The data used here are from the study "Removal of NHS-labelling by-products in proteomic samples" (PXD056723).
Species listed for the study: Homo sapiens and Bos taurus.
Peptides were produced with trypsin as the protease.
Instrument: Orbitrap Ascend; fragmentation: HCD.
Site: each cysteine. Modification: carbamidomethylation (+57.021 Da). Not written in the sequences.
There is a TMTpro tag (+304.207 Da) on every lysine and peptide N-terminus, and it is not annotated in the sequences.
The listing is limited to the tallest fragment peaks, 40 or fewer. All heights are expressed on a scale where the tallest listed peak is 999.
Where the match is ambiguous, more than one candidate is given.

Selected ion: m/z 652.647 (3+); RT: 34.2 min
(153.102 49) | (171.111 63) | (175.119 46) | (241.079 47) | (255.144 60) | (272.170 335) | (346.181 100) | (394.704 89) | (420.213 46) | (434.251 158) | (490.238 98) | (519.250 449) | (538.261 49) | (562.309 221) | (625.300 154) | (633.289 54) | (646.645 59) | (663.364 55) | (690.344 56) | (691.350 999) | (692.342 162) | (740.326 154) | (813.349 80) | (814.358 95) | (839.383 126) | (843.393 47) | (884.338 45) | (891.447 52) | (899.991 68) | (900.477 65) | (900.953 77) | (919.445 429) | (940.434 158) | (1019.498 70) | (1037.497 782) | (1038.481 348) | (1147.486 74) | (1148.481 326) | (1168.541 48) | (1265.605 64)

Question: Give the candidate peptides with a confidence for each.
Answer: EQEPMPTVDSHEPR, secure

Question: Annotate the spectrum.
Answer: 175.119: y1; 255.144: y2-NH3; 272.170: y2; 434.251: b1; 519.250: y9^2; 538.261: y4; 562.309: b2; 625.300: y5; 633.289: y11^2; 646.645: parent-H2O^3; 663.364: a3; 691.350: b3; 740.326: y6; 839.383: y7; 891.447: a5; 919.445: b5; 940.434: y8; 1019.498: y9-H2O; 1037.497: y9; 1168.541: y10; 1265.605: y11

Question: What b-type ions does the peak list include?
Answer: b1, b2, b3 and b5.